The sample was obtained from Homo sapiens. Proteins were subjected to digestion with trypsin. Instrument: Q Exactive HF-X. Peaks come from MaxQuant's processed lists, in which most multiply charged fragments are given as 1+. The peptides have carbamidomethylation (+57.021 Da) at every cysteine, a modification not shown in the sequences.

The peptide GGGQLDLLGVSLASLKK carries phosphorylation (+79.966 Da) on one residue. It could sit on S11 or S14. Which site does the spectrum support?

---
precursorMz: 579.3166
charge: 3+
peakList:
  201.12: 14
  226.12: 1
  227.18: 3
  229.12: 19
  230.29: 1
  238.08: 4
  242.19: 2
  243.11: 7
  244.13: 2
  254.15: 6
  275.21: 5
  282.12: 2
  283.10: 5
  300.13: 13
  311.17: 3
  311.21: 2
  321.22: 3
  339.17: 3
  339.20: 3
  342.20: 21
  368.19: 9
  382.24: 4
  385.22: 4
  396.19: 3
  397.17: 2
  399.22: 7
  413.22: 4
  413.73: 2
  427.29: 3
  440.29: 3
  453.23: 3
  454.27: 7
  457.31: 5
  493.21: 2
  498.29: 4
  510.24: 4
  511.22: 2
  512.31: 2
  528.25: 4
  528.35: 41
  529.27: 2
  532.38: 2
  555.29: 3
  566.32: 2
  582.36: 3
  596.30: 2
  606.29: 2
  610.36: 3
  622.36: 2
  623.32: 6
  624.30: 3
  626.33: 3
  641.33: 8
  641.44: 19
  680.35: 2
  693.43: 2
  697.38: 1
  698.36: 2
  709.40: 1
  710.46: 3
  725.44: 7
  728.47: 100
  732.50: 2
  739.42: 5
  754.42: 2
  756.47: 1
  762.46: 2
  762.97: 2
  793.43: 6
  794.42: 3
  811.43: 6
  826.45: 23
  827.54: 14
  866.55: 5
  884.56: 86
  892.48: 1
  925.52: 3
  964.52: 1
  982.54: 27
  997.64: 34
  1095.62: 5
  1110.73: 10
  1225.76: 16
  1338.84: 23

S14 bears the modification, and the peptide is GGGQLDLLGVSLAS[+79.9663]LKK. The evidence from y4 at 555.29 and y5 at 626.33 fits S14 and not S11.

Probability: 0.99
Peak identities: int(SL) (201.12), int(GVS-H2O) (226.12), int(LL) (227.18), int(LD) (229.12), int(LK) (242.19), int(GGQ) (243.11), int(GVS) (244.13), y2 (275.21), b4-H2O (282.12), b4-NH3 (283.10), b4 (300.13), y6-H3PO4²⁺ (321.22), int(LDL) (342.20), b5-NH3 (396.19), int(DLLG) (399.22), b5 (413.22), y7²⁺ (413.73), y4-H3PO4 (457.31), b6-H2O (510.24), b6-NH3 (511.22), b6 (528.25), y5-H3PO4 (528.35), y4 (555.29), b7-H2O (623.32), b7-NH3 (624.30), y5 (626.33), b7 (641.33), y6-H3PO4 (641.44), y7-H3PO4 (728.47), b8 (754.42), y15-H3PO4²⁺ (762.46), b9-H2O (793.43), b9 (811.43), y7 (826.45), y8-H3PO4 (827.54), y9-H3PO4 (884.56), b10-H2O (892.48), y8 (925.52), y9-H2O (964.52), y9 (982.54), y10-H3PO4 (997.64), y10 (1095.62), y11-H3PO4 (1110.73), y12-H3PO4 (1225.76), y13-H3PO4 (1338.84)